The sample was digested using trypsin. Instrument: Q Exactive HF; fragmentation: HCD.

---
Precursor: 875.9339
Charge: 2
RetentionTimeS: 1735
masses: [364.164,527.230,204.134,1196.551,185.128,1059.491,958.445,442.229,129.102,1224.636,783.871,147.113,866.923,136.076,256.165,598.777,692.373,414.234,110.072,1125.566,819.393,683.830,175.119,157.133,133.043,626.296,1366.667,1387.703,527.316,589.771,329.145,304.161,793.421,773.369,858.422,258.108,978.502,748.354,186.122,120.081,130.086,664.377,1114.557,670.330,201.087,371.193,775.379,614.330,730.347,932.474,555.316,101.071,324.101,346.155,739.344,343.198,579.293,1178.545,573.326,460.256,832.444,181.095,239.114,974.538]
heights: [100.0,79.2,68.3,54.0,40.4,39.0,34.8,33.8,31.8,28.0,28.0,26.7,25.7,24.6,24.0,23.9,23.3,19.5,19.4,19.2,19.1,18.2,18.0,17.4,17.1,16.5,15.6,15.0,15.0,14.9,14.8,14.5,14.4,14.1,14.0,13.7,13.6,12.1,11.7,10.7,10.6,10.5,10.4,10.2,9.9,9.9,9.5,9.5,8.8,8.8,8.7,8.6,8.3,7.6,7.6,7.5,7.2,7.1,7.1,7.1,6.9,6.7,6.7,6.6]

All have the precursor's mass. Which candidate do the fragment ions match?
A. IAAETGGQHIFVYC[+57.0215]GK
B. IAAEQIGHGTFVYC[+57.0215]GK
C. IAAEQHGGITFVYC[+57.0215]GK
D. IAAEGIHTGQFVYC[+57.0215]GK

The answer is D. Matched b and y ions stand at 17 for A, 17 for B, 17 for C and 25 for D.

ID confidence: 0.99
Labelled peaks: 101.07 = imm(Q), 110.07 = imm(H), 120.08 = imm(F), 129.10 = y1-H2O, 130.09 = y1-NH3, 133.04 = imm(C(cam)), 136.08 = imm(Y), 147.11 = y1, 157.13 = a2, 185.13 = b2, 186.12 = y2-H2O, 201.09 = internal AE, 204.13 = y2, 239.11 = internal HT, 256.17 = b3, 258.11 = internal AEG, 324.10 = internal YC[+57.0215], 329.15 = internal AAEG, 346.16 = y3-H2O, 364.16 = y3, 371.19 = internal AEGI, 414.23 = a5, 442.23 = b5, 527.23 = y4, 527.32 = a6, 555.32 = b6, 589.77 = y10-H2O++, 598.78 = y10++, 626.30 = y5, 664.38 = a7, 683.83 = y12++, 692.37 = b7, 739.34 = y13-H2O++, 748.35 = y13++, 773.37 = y6, 783.87 = y14++, 793.42 = b8, 819.39 = y15++, 866.92 = p-H2O++, 958.45 = y8, 978.50 = b10, 1059.49 = y9, 1125.57 = b11, 1178.55 = y10-H2O, 1196.55 = y10, 1224.64 = b12, 1366.67 = y12, 1387.70 = b13